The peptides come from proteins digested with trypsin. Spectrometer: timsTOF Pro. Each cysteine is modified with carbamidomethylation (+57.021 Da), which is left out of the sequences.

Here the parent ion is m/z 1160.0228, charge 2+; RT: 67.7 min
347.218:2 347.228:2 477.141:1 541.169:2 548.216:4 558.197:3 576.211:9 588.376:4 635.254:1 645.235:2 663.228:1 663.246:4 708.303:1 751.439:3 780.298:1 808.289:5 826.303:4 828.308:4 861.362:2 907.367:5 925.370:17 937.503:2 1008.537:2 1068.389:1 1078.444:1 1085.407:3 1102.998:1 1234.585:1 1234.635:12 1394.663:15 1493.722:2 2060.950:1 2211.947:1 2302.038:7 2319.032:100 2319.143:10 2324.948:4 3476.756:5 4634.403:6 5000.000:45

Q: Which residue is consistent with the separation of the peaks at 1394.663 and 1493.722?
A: The gap is 99.059, which matches valine (V), residue mass 99.068.

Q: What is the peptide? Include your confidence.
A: DGSCGVSYVCPEAGEYQISIK
Match confidence: 99%

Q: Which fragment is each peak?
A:
mz,ion
347.23,y3
477.14,b5
548.22,a6
558.20,b6-H2O
576.21,b6
588.38,y5
645.24,b7-H2O
663.25,b7
751.44,y6
808.29,b8-H2O
826.30,b8
907.37,b9-H2O
925.37,b9
937.50,y8
1008.54,y9
1085.41,b10
1234.64,y11
1394.66,y12
1493.72,y13
2319.03,parent

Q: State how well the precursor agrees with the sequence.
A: Expected m/z 1160.0170; deviation +5.0 ppm.